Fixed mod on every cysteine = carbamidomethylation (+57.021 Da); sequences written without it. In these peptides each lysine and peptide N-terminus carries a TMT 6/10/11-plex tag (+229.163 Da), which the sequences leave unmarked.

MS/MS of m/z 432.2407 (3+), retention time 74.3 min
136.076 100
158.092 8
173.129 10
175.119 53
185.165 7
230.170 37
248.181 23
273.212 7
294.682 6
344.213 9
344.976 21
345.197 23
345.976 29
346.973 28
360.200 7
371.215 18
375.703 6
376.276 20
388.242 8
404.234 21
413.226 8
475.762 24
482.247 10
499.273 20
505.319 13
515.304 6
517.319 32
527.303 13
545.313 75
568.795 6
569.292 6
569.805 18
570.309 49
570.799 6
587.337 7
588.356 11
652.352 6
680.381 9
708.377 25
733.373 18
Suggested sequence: DSLYAQGRR
Estimated confidence: 99%
Elemental formula: C52[13C]4H92N17[15N]O17; Calculated mass: 1293.6992 Da; Protein match: Ribosomal protein eL42-like (RPL36AL, Q969Q0); Order not shown by the fragments: S2-L3, A5-Q6, G7-R8
Labelled peaks:
136.076: imm(Y)
545.313: b3+
175.119: y1+
570.309: y5-NH3+
230.170: whole tag
517.319: a3+
708.377: b4+
475.762: y8++
345.197: b1+
404.234: a2+
499.273: y4-NH3+
733.373: y6-NH3+
371.215: y3-NH3+
527.303: b3-H2O+
680.381: a4+
413.226: internal AQGR
158.092: y1-NH3+
388.242: y3+
587.337: y5+
375.703: y6++

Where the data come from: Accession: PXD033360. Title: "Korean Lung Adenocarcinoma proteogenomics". This sample is of Homo sapiens origin. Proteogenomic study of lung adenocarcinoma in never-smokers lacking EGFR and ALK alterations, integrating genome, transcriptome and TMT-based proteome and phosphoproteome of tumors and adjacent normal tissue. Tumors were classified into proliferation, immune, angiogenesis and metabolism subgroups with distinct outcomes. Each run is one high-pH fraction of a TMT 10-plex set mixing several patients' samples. Digestion protease: trypsin. Spectra were recorded on Q Exactive using HCD fragmentation.